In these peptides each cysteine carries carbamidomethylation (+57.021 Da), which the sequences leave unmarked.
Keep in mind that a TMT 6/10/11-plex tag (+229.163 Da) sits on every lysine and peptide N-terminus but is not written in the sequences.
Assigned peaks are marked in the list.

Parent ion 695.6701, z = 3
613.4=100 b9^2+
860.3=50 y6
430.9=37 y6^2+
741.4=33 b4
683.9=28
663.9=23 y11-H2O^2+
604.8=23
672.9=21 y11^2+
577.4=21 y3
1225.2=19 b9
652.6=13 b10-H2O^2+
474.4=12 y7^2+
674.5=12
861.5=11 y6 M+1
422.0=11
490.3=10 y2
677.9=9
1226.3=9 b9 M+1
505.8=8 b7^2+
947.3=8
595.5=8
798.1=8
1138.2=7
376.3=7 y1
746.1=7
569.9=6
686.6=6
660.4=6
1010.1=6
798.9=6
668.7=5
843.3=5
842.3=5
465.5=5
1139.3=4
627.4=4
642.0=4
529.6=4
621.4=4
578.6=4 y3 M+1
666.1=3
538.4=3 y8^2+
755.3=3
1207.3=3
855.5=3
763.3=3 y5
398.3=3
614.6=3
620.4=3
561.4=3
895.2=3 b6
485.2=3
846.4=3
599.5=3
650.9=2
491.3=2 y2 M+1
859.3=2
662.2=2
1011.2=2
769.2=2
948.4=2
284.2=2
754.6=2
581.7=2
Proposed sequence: SYM[Oxidation]NPGDQSPADSNK [confident]
PTMs: oxidation on M3; Matched intensity: 62%; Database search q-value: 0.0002; From protein: Transcription factor AP-2 gamma (TFAP2C, Q92754); Position in protein: 426-440; Order taken from the database: S1-N4, P5-G6, A11-D12

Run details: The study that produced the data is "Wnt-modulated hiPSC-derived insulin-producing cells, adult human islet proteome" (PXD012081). Sample organism: Homo sapiens. Conditions of this sample: run type: fraction series; material: hiPSC-derived pancreatic endocrine cells and adult pancreatic islets (mixed in TMT pool); extract: basic pH reversed-phase peptide fraction. Protease used: trypsin. Fragmentation by CID; spectra measured on Orbitrap Fusion. Fragment tolerance: 0.5 m/z.